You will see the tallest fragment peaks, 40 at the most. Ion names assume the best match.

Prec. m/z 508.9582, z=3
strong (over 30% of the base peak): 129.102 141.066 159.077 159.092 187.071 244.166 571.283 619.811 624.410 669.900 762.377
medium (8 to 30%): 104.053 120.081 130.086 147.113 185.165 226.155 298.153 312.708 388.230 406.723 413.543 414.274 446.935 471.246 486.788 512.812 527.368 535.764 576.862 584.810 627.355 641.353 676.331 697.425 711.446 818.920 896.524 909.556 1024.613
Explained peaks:
147.11,y1+
244.17,y2+
414.27,y4+
624.41,y6+
312.71,y6++
711.45,y7+
896.52,y9+
1024.61,y10+
512.81,y10++
576.86,y11++
669.90,y12++
446.94,y12+++
187.07,b2+
584.81,b11++
641.35,b12++
129.10,y1-H2O+
130.09,y1-NH3+
226.16,y2-H2O+
159.08,a2+
159.09,imm W
Likeliest peptide: GEWKKGQSPLGLPK
Reliability: 0.99
Molecular formula: C70H113N19O19
Theoretical neutral mass: 1523.8460 Da
Error: +4.4 ppm
Cleavages seen: 10 of 13
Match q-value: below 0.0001
From protein: Small basic protein (Amuc_0243, B2UMD7)
Location: 33-46
Precursor neutral mass: 1523.853 Da

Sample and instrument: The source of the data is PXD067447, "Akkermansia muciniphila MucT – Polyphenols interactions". The sample is from Akkermansia muciniphila ATCC BAA-835. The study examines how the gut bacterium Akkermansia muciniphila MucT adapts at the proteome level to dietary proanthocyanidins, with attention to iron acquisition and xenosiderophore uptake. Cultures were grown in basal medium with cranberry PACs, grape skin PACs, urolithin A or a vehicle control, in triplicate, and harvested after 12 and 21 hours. Sample conditions: strain: MucT (ATCC BAA-835); material: cells; medium: basal medium; treatment: vehicle control; time: 21 h. Protein cleavage by trypsin. Tandem mass spectra were obtained on Orbitrap Exploris 480 by means of HCD fragmentation.